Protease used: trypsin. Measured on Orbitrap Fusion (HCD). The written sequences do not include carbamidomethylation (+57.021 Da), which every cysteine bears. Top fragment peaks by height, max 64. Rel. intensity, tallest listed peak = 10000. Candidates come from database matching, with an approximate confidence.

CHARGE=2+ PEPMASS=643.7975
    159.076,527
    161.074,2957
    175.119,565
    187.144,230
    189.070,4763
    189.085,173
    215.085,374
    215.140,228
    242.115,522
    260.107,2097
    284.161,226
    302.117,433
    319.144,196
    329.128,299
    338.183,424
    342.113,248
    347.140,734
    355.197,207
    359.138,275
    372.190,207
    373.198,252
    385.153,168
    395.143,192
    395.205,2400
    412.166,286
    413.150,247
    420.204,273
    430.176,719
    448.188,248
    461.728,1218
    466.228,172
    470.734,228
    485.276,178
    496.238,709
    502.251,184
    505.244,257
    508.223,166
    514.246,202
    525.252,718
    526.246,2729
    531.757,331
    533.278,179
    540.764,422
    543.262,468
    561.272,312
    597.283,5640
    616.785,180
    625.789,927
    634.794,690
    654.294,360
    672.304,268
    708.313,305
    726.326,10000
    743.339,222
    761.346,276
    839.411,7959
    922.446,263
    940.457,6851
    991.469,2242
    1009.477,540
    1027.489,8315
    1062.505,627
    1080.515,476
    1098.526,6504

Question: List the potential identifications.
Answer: GMASTLEAMGYR
Est. probability: 0.99
Runners-up: none

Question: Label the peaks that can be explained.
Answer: 726.33 -> y(6), 1027.49 -> y(9), 839.41 -> y(7), 940.46 -> y(8), 1098.53 -> y(10), 597.28 -> y(5), 189.07 -> b(2), 161.07 -> a(2), 526.25 -> y(4), 395.21 -> y(3), 260.11 -> b(3), 461.73 -> y(8)-18(2+), 347.14 -> b(4), 430.18 -> b(5)-18, 634.79 -> prec-18(2+), 175.12 -> y(1), 1009.48 -> y(9)-18, 159.08 -> internal AS, 1080.52 -> y(10)-18, 543.26 -> b(6)-18, 338.18 -> y(2), 540.76 -> y(10)-18(2+), 561.27 -> b(6), 708.31 -> y(6)-18, 329.13 -> b(4)-18, 761.35 -> b(8), 672.30 -> b(7)-18, 922.45 -> y(8)-18, 505.24 -> y(9)-18(2+), 448.19 -> b(5), 187.14 -> internal TL-28, 215.14 -> internal TL, 470.73 -> y(8)(2+), 743.34 -> b(8)-18, 514.25 -> y(9)(2+), 319.14 -> a(4), 533.28 -> a(6)

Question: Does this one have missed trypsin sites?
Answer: No missed cleavages.

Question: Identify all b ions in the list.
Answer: b2, b3, b4, b5, b6 and b8.